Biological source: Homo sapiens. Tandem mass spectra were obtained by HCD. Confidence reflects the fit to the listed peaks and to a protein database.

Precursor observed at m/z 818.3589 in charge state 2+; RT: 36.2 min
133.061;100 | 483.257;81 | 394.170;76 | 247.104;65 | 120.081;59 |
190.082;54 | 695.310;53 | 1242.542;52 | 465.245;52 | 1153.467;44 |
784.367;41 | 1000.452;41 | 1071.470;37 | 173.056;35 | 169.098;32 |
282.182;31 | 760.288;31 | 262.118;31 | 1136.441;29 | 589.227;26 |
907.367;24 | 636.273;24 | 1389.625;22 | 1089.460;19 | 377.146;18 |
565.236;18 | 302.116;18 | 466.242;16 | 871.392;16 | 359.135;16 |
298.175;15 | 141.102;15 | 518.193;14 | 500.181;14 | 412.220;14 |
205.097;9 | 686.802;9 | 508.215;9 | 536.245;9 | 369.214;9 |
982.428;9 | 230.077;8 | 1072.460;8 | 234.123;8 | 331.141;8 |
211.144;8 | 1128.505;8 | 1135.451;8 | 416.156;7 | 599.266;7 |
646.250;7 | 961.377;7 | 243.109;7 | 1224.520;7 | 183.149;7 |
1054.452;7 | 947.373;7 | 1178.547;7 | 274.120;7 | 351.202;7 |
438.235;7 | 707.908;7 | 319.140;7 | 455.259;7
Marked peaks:
y1: 133.061
y2: 190.082
y3: 247.104
y4: 394.170
y5: 508.215
y6: 565.236
y7: 636.273
y12: 1153.467
b2: 169.098
b3: 282.182
b4: 369.214
b5: 483.257
b8: 784.367
b9: 871.392
b10: 1000.452
b11: 1071.470
b12: 1128.505
b13: 1242.542
b14: 1389.625
y2-NH3: 173.056
y3-NH3: 230.077
y4-NH3: 377.146
y12-CH4SO: 1089.460
y12-H2O: 1135.451
y12-NH3: 1136.441
b4-H2O: 351.202
b5-H2O: 465.245
b10-H2O: 982.428
b11-NH3: 1054.452
b13-CH4SO: 1178.547
b13-H2O: 1224.520
a2: 141.102
a5: 455.259
int. PI-CO: 183.149
int. FG: 205.097
int. PI: 211.144
int. NF-CO: 234.123
int. AGN: 243.109
int. NF: 262.118
int. PIS: 298.175
int. PGM[Oxidation]: 302.116
int. GNF: 319.140
int. PISN: 412.220
int. PGM[Oxidation]SE: 518.193
int. PGM[Oxidation]SEA: 589.227
F immonium: 120.081
Possible peptides:
- APISNPGM[Oxidation]SEAGNFGGN [very strong]
Mods: oxidation on M8; Chemical formula: C67H102N20O26S; Calculated monoisotopic mass: 1634.6995 Da; Precursor mass error: +2.3 ppm; Bond coverage: 13 of 16; Source protein: Replication protein A 32 kDa subunit (RPA2, P15927); Location: 181-197; Protein's organism: Homo sapiens; Stretches of unproven order: A1-P2, P6-M8